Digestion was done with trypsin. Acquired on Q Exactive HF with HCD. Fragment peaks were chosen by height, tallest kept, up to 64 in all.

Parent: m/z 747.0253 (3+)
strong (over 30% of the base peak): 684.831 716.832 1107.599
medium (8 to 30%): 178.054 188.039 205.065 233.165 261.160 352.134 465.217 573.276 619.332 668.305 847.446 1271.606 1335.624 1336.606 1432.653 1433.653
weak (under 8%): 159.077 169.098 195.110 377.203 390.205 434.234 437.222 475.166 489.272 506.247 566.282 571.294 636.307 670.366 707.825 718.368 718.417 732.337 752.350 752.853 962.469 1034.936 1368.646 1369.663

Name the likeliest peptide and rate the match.
1. GM[Oxidation]FLISAAPPEM[Oxidation]YEVHTASR (0.99)

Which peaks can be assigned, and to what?
159.077 internal-SA
169.098 internal-AP
205.065 b2
233.165 internal-FL-28
261.160 internal-FL
352.134 b3
434.234 y4
437.222 a4
465.217 b4
571.294 y5
636.307 y11-64(2+)
668.305 y11(2+)
670.366 y6
684.831 y12-64(2+)
707.825 y12-18(2+)
716.832 y12(2+)
718.368 b7-18
752.350 y13(2+)
752.853 y13(2+) M+1
962.469 y8
1271.606 y11-64
1432.653 y12
1433.653 y12 M+1

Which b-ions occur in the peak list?
b2, b3 and b4.

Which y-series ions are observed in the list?
y4, y5, y6, y8, y11, y12 and y13.

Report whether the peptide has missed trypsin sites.
It has none.